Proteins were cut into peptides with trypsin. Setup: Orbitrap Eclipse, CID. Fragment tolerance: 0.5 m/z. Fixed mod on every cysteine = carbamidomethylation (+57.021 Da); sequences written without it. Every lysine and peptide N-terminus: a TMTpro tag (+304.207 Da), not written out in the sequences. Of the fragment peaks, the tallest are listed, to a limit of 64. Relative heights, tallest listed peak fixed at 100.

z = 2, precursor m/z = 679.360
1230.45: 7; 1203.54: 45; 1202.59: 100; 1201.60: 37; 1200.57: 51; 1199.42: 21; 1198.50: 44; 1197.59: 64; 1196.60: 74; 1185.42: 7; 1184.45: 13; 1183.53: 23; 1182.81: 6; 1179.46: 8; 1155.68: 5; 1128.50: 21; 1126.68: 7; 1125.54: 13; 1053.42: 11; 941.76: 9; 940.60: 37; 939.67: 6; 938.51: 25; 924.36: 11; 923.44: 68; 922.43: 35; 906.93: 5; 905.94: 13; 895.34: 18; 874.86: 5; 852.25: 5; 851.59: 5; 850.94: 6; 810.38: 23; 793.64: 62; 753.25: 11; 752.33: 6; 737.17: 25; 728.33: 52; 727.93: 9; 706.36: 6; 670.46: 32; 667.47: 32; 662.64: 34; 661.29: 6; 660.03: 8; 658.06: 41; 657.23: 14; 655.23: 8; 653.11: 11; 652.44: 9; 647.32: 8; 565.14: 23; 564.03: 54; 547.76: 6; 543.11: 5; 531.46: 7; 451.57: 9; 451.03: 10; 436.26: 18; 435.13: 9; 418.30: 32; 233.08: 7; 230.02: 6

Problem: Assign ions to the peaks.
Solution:
b6	923.44
y8	922.43
p-H2O(2+)	670.46
b8	1183.53
b5	810.38
b1	436.26
b8+i	1184.45
b4	753.25
b6+i	924.36
b3	652.44
y3	435.13
y6	706.36

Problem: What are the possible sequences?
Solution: MESTGLPYR [almost certain, 99%]

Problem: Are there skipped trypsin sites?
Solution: Missed sites: 0.

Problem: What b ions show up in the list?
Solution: b1, b3, b4, b5, b6 and b8.